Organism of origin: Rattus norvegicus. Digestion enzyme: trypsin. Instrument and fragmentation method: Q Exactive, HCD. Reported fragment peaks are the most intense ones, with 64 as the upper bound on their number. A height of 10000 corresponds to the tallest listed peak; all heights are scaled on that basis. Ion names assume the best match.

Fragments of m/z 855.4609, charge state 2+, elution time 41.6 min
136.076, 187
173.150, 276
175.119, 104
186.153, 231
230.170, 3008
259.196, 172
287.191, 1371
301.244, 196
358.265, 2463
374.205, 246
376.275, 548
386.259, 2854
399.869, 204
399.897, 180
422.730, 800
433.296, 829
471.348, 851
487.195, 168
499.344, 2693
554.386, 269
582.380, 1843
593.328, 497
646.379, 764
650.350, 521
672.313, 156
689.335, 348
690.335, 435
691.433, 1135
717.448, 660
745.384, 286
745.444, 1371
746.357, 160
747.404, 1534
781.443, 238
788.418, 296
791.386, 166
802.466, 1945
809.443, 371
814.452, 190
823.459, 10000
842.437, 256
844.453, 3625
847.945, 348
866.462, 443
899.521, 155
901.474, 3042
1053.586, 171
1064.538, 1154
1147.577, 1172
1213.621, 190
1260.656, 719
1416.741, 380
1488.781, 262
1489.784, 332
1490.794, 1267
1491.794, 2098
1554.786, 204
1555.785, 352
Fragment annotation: y1 +K[TMT6plex] at 376.275 | y2 +G at 433.296 | y3 +C[Carbamidomethyl] at 593.328 | y4 +G at 650.350 | y5 +P at 747.404 | y6 +P at 844.453 | y6^2 at 422.730 | y7 +G at 901.474 | y8 +Y at 1064.538 | b1 +[TMT6plex]-G at 287.191 | b2 +V at 386.259 | b3 +L at 499.344 | b4 +M[Oxidation] at 646.379 | b5 +Y at 809.443 | b6 +G at 866.462 | y9-CH4SO at 1147.577 | y10-CH4SO at 1260.656 | b4-CH4SO at 582.380 | b5-CH4SO at 745.444 | b6-CH4SO at 802.466 | b7-CH4SO at 899.521 | b9-CH4SO at 1053.586 | b10-CH4SO at 1213.621 | a1 at 259.196 | a2 at 358.265 | a3 at 471.348 | a5 at 781.443 | prec-CH4SO^2 at 823.459 | imm Y at 136.076 | cleaved tag at 230.170
Candidate: [TMT6plex]-GVLM[Oxidation]YGPPGC[Carbamidomethyl]GK[TMT6plex]
Certainty: 99%
Mods: a TMT 6/10/11-plex tag on the N-terminus, oxidation on M4, carbamidomethylation on C10 and a TMT 6/10/11-plex tag on K12; Formula: C70[13C]8H126N16[15N]2O20S2; Theoretical neutral mass: 1708.9046 Da; Error: +1.5 ppm; Backbone bonds with an ion: 11 of 11; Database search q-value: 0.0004; Organism: Rattus norvegicus